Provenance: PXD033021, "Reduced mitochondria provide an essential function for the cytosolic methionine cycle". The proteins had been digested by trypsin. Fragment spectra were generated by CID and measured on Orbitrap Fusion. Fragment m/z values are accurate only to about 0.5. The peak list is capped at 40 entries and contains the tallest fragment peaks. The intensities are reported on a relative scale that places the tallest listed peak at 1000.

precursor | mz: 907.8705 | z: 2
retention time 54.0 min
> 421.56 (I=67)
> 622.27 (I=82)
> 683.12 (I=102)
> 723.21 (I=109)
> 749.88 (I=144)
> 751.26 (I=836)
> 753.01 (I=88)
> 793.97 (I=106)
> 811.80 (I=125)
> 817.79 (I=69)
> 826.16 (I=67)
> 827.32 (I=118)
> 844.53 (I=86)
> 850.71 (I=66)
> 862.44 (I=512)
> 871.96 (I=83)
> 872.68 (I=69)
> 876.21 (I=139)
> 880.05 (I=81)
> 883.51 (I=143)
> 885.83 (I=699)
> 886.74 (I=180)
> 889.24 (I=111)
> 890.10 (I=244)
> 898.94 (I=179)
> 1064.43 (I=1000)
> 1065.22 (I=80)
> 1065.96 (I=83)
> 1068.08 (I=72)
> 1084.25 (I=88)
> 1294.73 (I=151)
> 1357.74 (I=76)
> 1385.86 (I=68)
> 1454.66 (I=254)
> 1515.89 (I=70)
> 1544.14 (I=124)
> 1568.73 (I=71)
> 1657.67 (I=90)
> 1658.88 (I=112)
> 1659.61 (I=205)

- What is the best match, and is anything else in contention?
  [TMT6plex]-MC[Carbamidomethyl]TEPGC[Carbamidomethyl]C[Carbamidomethyl]C[Carbamidomethyl]GTPR
Confidence: 99%

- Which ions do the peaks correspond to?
  b3 (622.27); a4 (723.21); b4 (751.26); p-H2O 2+ (898.94); y9 (1064.43); y11 (1294.73); y12 (1454.66)

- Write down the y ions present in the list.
  y9, y11 and y12.

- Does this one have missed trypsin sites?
  It has none.

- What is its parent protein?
  Non-specific serine/threonine protein kinase (PAPYR_10466, A0ABQ8UD23), residues 1842 to 1854.

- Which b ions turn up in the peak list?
  b3 and b4.